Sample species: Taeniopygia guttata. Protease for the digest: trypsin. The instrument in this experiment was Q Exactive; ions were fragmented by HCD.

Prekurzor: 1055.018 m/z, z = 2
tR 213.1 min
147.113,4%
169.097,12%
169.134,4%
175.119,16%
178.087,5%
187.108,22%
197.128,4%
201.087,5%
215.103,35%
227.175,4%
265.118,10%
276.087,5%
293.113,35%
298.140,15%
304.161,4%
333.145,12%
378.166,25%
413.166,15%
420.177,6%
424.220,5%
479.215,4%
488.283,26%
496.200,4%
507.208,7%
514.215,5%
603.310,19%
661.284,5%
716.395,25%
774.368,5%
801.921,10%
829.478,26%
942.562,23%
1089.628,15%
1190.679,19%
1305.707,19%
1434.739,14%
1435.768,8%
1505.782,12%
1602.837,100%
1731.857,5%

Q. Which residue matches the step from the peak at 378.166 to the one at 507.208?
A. The gap equals 129.042 and corresponds to glutamate (E), which has a residue mass of 129.043.

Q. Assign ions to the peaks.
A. 175.119 = y1 | 304.161 = y2 | 488.283 = y4 | 603.310 = y5 | 716.395 = y6 | 829.478 = y7 | 942.562 = y8 | 1089.628 = y9 | 1190.679 = y10 | 1305.707 = y11 | 1434.739 = y12 | 1505.782 = y13 | 1602.837 = y14 | 801.921 = y14++ | 215.103 = b2 | 378.166 = b3 | 507.208 = b4 | 187.108 = a2 | 479.215 = a4 | 169.097 = int. PA | 201.087 = int. AE | 227.175 = int. LL | 265.118 = int. YE-CO | 293.113 = int. YE | 298.140 = int. EPA | 413.166 = int. PAED | 514.215 = int. PAEDT | 661.284 = int. PAEDTF

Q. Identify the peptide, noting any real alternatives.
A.
- DVYEPAEDTFLLLDALER - almost certain, 99%

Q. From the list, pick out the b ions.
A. b2, b3 and b4.

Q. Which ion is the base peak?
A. The signal at m/z 1602.837 corresponds to y14, namely the last 14 residues (PAEDTFLLLDALER), charge 1+.

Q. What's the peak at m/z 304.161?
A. Identity of m/z 304.161: y2 - the last 2 residues (ER), charge 1+.